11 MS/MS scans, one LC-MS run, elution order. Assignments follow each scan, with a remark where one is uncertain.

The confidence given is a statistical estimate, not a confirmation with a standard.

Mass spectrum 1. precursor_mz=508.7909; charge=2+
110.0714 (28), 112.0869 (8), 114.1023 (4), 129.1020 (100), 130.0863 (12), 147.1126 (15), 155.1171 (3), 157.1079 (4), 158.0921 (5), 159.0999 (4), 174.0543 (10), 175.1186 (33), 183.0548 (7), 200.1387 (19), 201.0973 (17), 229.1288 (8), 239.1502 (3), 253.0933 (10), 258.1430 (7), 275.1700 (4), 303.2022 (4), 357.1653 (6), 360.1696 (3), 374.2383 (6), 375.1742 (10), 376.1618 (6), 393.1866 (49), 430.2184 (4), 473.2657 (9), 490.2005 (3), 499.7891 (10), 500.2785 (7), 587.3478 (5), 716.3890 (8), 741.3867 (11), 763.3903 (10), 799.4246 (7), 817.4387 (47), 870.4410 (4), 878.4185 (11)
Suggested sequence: AKTENVAGVK (0.99)
Chemical formula: C43H77N13O15
Precursor mass error: +1.0 ppm
Matched intensity: 48%
Order not shown by the fragments: N5-V6, G8-V9
Assignments: y(1)-H2O at 129.1020; y(1)-NH3 at 130.0863; y(1) at 147.1126; b(2) at 200.1387; y(3) at 303.2022; y(4) at 374.2383; y(9)^2 at 473.2657; prec-H2O^2 at 499.7891; prec-NH3^2 at 500.2785; y(6) at 587.3478; y(7) at 716.3890; y(8)-H2O at 799.4246; y(8) at 817.4387

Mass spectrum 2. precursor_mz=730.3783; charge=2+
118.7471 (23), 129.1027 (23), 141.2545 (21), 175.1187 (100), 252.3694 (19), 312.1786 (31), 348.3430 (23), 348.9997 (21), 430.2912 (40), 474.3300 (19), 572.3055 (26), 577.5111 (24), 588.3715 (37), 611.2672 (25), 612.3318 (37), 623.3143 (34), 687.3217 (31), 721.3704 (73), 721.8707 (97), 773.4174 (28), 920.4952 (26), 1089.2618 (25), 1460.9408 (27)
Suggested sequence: LTNKDDVEDVRR (0.90)
Chemical formula: C59H102N20O23
Precursor mass error: -0.4 ppm
Matched intensity: 53%
Order not shown by the fragments: L1-T2, N3-D5, V7-D9, V10-R11
Assignments: y(1) at 175.1187; y(3) at 430.2912; b(5) at 572.3055; y(10)^2 at 623.3143; b(6) at 687.3217; prec-H2O^2 at 721.3704; prec-NH3^2 at 721.8707; y(6) at 773.4174

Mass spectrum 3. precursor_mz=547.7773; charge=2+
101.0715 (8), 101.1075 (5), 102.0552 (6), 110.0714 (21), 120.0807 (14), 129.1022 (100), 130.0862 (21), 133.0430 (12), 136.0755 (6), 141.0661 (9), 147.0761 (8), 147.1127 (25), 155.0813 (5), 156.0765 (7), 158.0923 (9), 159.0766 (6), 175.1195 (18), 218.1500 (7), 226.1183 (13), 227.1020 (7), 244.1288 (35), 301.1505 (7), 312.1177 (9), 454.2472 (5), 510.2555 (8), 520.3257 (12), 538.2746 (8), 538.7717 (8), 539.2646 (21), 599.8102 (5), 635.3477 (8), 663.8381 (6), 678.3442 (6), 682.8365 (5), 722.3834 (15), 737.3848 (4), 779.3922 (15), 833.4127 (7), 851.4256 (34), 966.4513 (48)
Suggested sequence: KDESDVVFR (0.99)
Chemical formula: C47H75N13O17
Precursor mass error: -0.3 ppm
Matched intensity: 45%
Order not shown by the fragments: V6-F8
Assignments: a(1) at 101.1075; imm. E at 102.0552; imm. F at 120.0807; y(1)-NH3 at 158.0923; y(1) at 175.1195; b(2)-H2O at 226.1183; b(2)-NH3 at 227.1020; b(2) at 244.1288; y(4) at 520.3257; prec-H2O^2 at 538.7717; prec-NH3^2 at 539.2646; y(5) at 635.3477; y(6) at 722.3834; y(7)-H2O at 833.4127; y(7) at 851.4256; y(8) at 966.4513

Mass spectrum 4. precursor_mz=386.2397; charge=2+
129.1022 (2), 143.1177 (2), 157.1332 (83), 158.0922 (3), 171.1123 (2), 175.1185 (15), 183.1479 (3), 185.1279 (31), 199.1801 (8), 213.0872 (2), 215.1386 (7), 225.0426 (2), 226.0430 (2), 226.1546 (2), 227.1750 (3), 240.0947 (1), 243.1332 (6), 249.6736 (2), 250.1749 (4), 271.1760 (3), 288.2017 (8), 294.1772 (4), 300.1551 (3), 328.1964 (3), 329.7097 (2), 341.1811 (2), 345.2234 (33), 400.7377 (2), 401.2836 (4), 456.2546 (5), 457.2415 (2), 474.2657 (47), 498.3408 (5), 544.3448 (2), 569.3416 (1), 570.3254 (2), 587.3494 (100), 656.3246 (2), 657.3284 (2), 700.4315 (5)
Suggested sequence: ALLEGLR (0.65) / ALLEGIR (0.30)
Assignments under the best match: int GL-CO at 143.1177; a(2) at 157.1332; y(1)-NH3 at 158.0922; int GL at 171.1123; y(1) at 175.1185; b(2) at 185.1279; int LL-CO at 199.1801; int LE-CO at 215.1386; int LL at 227.1750; int LE at 243.1332; y(2)-NH3 at 271.1760; y(2) at 288.2017; y(5)^2 at 294.1772; int LEG at 300.1551; y(3)-NH3 at 328.1964; y(3) at 345.2234; y(4)-H2O at 456.2546; y(4)-NH3 at 457.2415; y(4) at 474.2657; y(5)-H2O at 569.3416; y(5)-NH3 at 570.3254; y(5) at 587.3494; y(6) at 700.4315
Probable second peptide in the scan: KPDLSDPILR (3+, m/z 385.22): b(2) at 226.1546; b(3) at 341.1811; y(3) at 401.2836; y(4) at 498.3408; b(6) at 656.3246

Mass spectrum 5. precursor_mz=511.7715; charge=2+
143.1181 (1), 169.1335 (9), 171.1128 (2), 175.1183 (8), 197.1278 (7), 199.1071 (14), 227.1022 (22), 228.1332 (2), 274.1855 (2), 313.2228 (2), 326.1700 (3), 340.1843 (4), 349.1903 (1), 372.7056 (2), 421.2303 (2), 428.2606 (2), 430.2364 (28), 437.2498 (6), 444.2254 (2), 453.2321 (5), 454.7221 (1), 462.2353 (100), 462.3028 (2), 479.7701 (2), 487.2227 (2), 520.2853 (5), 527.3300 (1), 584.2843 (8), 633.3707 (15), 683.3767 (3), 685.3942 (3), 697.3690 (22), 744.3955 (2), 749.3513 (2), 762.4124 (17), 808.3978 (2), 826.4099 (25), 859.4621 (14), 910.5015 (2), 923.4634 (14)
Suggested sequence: VPELM(+15.99)YVR (0.99)
Chemical formula: C46H75N11O13S
Precursor mass error: +1.8 ppm
Matched intensity: 92%
Order not shown by the fragments: none
Assignments: a(2) at 169.1335; y(1) at 175.1183; b(2) at 197.1278; int PE-CO at 199.1071; int PE at 227.1022; y(2) at 274.1855; b(3) at 326.1700; int PEL at 340.1843; y(5)^2 at 349.1903; y(7)-CH4SO^2 at 430.2364; y(3) at 437.2498; y(7)-H2O^2 at 453.2321; y(7)^2 at 462.2353; prec-CH4SO^2 at 479.7701; int PELM(+15.99) at 487.2227; y(4)-CH4SO at 520.2853; y(4) at 584.2843; y(5)-CH4SO at 633.3707; y(5) at 697.3690; b(6) at 749.3513; y(6)-CH4SO at 762.4124; y(6)-H2O at 808.3978; y(6) at 826.4099; y(7)-CH4SO at 859.4621; y(7) at 923.4634

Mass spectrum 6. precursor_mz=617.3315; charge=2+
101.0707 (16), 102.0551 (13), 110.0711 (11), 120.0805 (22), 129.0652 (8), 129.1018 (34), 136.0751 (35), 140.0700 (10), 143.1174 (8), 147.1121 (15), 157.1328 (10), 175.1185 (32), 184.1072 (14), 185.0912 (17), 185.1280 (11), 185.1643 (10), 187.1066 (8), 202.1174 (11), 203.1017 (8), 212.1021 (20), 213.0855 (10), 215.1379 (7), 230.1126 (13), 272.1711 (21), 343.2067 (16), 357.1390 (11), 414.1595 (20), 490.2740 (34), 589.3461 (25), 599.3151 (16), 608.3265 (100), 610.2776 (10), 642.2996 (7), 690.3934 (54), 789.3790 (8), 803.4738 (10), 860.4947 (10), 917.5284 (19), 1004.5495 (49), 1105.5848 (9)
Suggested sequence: QTSGGLTVFAPR (0.99)
Chemical formula: C54H88N16O17
Precursor mass error: -2.3 ppm
Matched intensity: 67%
Order not shown by the fragments: none
Assignments: a(1) at 101.0707; imm. F at 120.0805; y(1) at 175.1185; a(2) at 202.1174; b(2)-H2O at 212.1021; b(2)-NH3 at 213.0855; int LT at 215.1379; b(2) at 230.1126; y(2) at 272.1711; y(3) at 343.2067; b(4)-NH3 at 357.1390; b(5)-NH3 at 414.1595; y(4) at 490.2740; y(5) at 589.3461; prec-H2O^2 at 608.3265; y(6) at 690.3934; y(7) at 803.4738; y(8) at 860.4947; y(9) at 917.5284; y(10) at 1004.5495; y(11) at 1105.5848

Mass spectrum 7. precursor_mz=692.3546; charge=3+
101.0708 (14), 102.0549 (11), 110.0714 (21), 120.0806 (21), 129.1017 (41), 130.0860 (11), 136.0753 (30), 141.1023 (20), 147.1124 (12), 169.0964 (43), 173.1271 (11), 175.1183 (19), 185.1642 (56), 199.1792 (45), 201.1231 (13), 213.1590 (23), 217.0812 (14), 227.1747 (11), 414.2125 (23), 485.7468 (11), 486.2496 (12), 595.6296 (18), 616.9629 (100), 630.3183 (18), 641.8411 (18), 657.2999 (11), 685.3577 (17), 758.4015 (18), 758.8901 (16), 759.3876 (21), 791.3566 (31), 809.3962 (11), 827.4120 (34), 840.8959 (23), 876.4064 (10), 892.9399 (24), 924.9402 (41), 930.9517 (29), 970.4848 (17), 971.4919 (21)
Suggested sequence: IIPAVNQVEM(+15.99)HPGC(+57.02)LQPR (0.90)
Chemical formula: C89H147N27O26S2
Precursor mass error: -1.6 ppm
Matched intensity: 43%
Order not shown by the fragments: N6-H11, P12-P17
Assignments: imm. Q at 101.0708; imm. E at 102.0549; imm. H at 110.0714; y(1) at 175.1183; a(2) at 199.1792; b(2) at 227.1747; y(7)^2 at 414.2125; y(16)^3 at 616.9629; y(13)^2 at 791.3566; y(7) at 827.4120; y(14)^2 at 840.8959; y(15)^2 at 876.4064; y(16)-CH4SO^2 at 892.9399; y(16)^2 at 924.9402

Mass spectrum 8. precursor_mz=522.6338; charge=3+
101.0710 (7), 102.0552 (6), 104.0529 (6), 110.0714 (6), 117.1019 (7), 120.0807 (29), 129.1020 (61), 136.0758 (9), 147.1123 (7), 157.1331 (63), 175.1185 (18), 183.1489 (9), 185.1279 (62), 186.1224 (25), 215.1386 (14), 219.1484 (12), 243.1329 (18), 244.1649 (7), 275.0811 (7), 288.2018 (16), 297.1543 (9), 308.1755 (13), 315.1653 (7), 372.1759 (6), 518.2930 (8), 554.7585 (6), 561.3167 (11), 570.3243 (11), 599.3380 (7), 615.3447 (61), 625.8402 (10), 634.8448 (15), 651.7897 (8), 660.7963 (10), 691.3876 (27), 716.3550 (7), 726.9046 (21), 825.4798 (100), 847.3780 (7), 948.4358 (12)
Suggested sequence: LALEEGKPIPTELR (0.99)
Chemical formula: C70H120N18O22
Precursor mass error: -1.8 ppm
Matched intensity: 70%
Order not shown by the fragments: E5-K7, P8-I9, T11-E12
Assignments: imm. E at 102.0552; a(2) at 157.1331; y(1) at 175.1185; b(2) at 185.1279; int GK at 186.1224; int LE-CO at 215.1386; int LE at 243.1329; y(2) at 288.2018; int EGK-H2O at 297.1543; y(5)^2 at 308.1755; int EGK at 315.1653; int LEE at 372.1759; y(4) at 518.2930; y(10)-H2O^2 at 561.3167; y(10)^2 at 570.3243; y(5) at 615.3447; y(11)-H2O^2 at 625.8402; y(11)^2 at 634.8448; y(12)^2 at 691.3876; y(13)^2 at 726.9046; y(7) at 825.4798

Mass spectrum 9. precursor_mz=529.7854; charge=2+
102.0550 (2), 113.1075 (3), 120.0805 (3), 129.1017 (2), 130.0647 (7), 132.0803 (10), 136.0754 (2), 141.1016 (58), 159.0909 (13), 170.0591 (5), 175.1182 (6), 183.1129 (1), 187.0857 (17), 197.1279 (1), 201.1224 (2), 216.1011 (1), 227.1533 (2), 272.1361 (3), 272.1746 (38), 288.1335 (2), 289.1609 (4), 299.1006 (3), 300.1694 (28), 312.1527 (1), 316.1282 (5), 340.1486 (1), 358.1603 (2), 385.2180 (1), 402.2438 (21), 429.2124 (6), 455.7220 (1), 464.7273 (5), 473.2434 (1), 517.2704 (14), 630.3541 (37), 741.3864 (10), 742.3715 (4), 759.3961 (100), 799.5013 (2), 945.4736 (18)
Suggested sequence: LWELDINR (0.99)
Chemical formula: C48H75N13O14
Precursor mass error: +0.6 ppm
Matched intensity: 73%
Order not shown by the fragments: none
Assignments: imm. E at 102.0550; imm. W at 159.0909; y(1) at 175.1182; y(2)-NH3 at 272.1361; a(2) at 272.1746; int WE-CO at 288.1335; y(2) at 289.1609; b(2) at 300.1694; int WE at 316.1282; int ELD-H2O at 340.1486; int ELD at 358.1603; y(3)-NH3 at 385.2180; y(3) at 402.2438; b(3) at 429.2124; y(7)-NH3^2 at 464.7273; y(7)^2 at 473.2434; y(4) at 517.2704; y(5) at 630.3541; y(6)-H2O at 741.3864; y(6)-NH3 at 742.3715; y(6) at 759.3961; y(7) at 945.4736

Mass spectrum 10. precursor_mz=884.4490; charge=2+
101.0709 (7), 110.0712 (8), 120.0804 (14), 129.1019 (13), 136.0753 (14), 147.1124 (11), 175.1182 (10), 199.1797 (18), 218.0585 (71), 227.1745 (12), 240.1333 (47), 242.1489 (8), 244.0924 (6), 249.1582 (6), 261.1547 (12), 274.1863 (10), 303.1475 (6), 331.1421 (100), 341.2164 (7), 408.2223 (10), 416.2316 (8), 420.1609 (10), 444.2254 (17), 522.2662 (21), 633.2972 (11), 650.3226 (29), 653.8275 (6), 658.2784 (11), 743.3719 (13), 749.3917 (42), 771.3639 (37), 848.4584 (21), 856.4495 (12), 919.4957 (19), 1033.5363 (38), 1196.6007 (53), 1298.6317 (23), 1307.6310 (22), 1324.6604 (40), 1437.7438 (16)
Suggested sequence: GC(+57.02)LIQYNAVVQNFNK (0.99)
Chemical formula: C78H122N22O23S
Precursor mass error: +3.4 ppm
Matched intensity: 75%
Order not shown by the fragments: G1-C2
Assignments: imm. Q at 101.0709; imm. F at 120.0804; y(1)-H2O at 129.1019; imm. Y at 136.0753; y(1) at 147.1124; int LI-CO at 199.1797; b(2) at 218.0585; int LI at 227.1745; int IQ at 242.1489; y(2) at 261.1547; a(3) at 303.1475; b(3) at 331.1421; y(3) at 408.2223; a(4) at 416.2316; b(4) at 444.2254; y(4) at 522.2662; y(5)-NH3 at 633.2972; y(5) at 650.3226; y(6) at 749.3917; y(7) at 848.4584; y(8) at 919.4957; y(9) at 1033.5363; y(10) at 1196.6007; y(11)-NH3 at 1307.6310; y(11) at 1324.6604; y(12) at 1437.7438

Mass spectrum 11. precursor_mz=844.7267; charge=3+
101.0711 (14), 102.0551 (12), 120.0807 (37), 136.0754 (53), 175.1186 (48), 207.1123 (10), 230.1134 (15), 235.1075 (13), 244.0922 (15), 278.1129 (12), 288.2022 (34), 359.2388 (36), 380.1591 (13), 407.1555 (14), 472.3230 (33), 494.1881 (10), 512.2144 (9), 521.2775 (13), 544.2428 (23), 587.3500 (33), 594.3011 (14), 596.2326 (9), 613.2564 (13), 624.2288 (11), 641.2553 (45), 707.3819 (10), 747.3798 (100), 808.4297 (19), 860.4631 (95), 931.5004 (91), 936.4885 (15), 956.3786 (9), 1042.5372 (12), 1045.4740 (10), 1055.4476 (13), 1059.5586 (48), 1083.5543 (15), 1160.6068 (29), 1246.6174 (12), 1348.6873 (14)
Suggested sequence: FSYNEPMSVESTTQALC(+57.02)DLALR (0.99)
Chemical formula: C108H170N28O38S2
Precursor mass error: -3.5 ppm
Matched intensity: 90%
Order not shown by the fragments: F1-S2, Y3-N4, P6-S8, S11-T12
Assignments: imm. Q at 101.0711; imm. E at 102.0551; imm. F at 120.0807; imm. Y at 136.0754; y(1) at 175.1186; a(2) at 207.1123; int TQ at 230.1134; b(2) at 235.1075; int NE at 244.0922; int YN at 278.1129; y(2) at 288.2022; y(3) at 359.2388; b(3)-H2O at 380.1591; int YNE at 407.1555; y(4) at 472.3230; int SYNE at 494.1881; b(4) at 512.2144; y(9)-H2O^2 at 521.2775; int PMSVE at 544.2428; y(5) at 587.3500; a(5) at 613.2564; b(5)-NH3 at 624.2288; b(5) at 641.2553; y(6) at 747.3798; y(7) at 860.4631; y(8) at 931.5004; b(8) at 956.3786; y(9)-NH3 at 1042.5372; b(9) at 1055.4476; y(9) at 1059.5586; y(10) at 1160.6068; y(12) at 1348.6873

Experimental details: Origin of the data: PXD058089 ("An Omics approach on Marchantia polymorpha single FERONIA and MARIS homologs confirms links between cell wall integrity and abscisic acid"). Sample species: Marchantia polymorpha. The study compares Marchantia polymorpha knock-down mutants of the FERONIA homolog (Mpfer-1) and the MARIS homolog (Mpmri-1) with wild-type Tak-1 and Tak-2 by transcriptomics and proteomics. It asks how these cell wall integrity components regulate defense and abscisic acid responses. The protein sample was treated with trypsin for digestion. Data were collected with HCD fragmentation on Q Exactive Plus.